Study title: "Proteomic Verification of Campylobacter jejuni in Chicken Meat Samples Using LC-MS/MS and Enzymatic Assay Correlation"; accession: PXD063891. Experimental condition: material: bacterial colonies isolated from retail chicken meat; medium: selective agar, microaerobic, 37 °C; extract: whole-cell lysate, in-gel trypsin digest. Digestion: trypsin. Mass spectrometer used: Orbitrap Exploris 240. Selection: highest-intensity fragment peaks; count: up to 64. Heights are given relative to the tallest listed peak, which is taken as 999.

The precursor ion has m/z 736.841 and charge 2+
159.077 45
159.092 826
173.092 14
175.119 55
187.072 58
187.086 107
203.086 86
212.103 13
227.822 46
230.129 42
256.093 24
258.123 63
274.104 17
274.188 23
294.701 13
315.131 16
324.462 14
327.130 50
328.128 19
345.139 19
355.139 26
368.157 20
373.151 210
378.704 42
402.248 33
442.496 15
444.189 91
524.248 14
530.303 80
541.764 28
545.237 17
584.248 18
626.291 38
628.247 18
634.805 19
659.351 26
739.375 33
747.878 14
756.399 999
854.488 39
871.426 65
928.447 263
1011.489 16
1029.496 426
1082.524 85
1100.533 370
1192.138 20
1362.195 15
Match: DAWATGDPEQQVR
Chance of being right: 0.99
PTMs: none
Calculated mass: 1471.6692 Da
Bonds covered: 11 of 12
Neutral mass: 1471.667 Da
Assignments:
159.077 45 a2
159.092 826 imm. W
173.092 14 int AT
175.119 55 y1
187.072 58 b2
187.086 107 n/a
203.086 86 n/a
212.103 13 n/a
227.822 46 n/a
230.129 42 int AW-CO
256.093 24 int TGD-H2O
258.123 63 int AW
274.104 17 int TGD
274.188 23 y2
294.701 13 n/a
315.131 16 n/a
324.462 14 n/a
327.130 50 n/a
328.128 19 n/a
345.139 19 int ATGD
355.139 26 b3-H2O
368.157 20 n/a
373.151 210 b3
378.704 42 y6^2+
402.248 33 y3
442.496 15 n/a
444.189 91 b4
524.248 14 n/a
530.303 80 y4
541.764 28 y10-H2O^2+
545.237 17 b5
584.248 18 b6-H2O
626.291 38 n/a
628.247 18 n/a
634.805 19 y11-H2O^2+
659.351 26 y5
739.375 33 y6-NH3
747.878 14 n/a
756.399 999 y6
854.488 39 n/a
871.426 65 y7
928.447 263 y8
1011.489 16 y9-H2O
1029.496 426 y9
1082.524 85 y10-H2O
1100.533 370 y10
1192.138 20 n/a
1362.195 15 n/a